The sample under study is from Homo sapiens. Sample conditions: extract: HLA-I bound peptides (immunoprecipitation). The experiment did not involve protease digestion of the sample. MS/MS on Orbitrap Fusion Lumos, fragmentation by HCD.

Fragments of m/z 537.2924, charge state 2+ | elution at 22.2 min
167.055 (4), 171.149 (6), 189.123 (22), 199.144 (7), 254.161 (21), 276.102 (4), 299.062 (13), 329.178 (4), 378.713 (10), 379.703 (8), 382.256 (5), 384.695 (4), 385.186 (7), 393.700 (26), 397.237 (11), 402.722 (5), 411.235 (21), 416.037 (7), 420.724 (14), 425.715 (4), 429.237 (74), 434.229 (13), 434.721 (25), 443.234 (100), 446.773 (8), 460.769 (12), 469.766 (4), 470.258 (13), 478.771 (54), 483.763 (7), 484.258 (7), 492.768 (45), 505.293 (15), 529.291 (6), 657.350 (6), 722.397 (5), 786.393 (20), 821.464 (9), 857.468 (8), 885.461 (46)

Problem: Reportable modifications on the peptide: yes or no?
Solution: Yes, record oxidation on M4.

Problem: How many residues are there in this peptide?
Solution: Length: 9 residues.

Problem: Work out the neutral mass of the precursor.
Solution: Subtract 1.00728 from the m/z and multiply the result by 2: 1072.570 Da.

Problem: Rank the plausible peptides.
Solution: RPKM[Oxidation]QEVVA 0.99

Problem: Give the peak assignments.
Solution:
internal-VV-CO	171.15
y2	189.12
internal-VV	199.14
b2	254.16
internal-M[Oxidation]Q	276.10
b5++	329.18
b3	382.26
b6-H2O++	384.70
b6-NH3++	385.19
b6++	393.70
b7-H2O++	434.23
b7-NH3++	434.72
b7++	443.23
b8-H2O++	483.76
b8-NH3++	484.26
b8++	492.77
parent-CH4SO++	505.29
b4	529.29
b5	657.35
b6-CH4SO	722.40
b6	786.39
b7-CH4SO	821.46
a7	857.47
b7	885.46

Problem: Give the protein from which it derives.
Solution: DNA damage-binding protein 1 (DDB1, Q16531), residues 1102 to 1110.